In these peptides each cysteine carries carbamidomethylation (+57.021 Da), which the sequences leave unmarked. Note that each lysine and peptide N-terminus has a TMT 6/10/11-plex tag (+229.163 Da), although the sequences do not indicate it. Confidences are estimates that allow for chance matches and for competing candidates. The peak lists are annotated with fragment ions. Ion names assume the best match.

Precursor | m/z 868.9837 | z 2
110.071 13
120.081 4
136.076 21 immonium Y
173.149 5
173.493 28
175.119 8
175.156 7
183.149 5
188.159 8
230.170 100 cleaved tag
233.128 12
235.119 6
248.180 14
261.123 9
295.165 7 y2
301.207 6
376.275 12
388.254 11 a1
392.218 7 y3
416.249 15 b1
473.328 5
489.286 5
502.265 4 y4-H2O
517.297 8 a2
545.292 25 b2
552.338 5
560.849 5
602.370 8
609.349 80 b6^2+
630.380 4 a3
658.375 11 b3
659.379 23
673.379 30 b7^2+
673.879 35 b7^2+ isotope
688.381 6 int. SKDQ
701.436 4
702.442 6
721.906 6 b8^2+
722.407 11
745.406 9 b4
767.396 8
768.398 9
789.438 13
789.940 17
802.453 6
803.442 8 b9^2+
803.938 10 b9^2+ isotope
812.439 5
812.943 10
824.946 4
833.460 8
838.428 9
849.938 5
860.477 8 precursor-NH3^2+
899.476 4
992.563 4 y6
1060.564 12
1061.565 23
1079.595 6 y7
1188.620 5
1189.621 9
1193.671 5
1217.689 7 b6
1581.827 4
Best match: WELSKDQPYL 0.99
Modifications: only the fixed ones
Formula: C76[13C]8H127N15[15N]2O22
Theoretical neutral mass: 1735.9551 Da
Precursor mass error: -1.3 ppm
Matched intensity: 54%
Bond coverage: 8 of 9
Source protein: NADH dehydrogenase [ubiquinone] 1 alpha subcomplex subunit 7 (NDUFA7, A0A8W4F7N8)
Location: 104-113
Organism: Sus scrofa
Neutral mass: 1735.953 Da

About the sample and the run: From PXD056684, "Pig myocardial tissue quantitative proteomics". Sample organism: Sus scrofa domesticus. Myocardial proteins were digested with trypsin on 30K filters and labelled with TMT10plex. Peptides were separated on a 50 cm C18 nano-column with a 300 min gradient and analysed on an Orbitrap Fusion by DDA with HCD fragmentation. Conditions of this sample: strain: Large White; material: myocardial tissue. Protease: trypsin. Mass spectrometer: Orbitrap Fusion. Fragmentation method: HCD.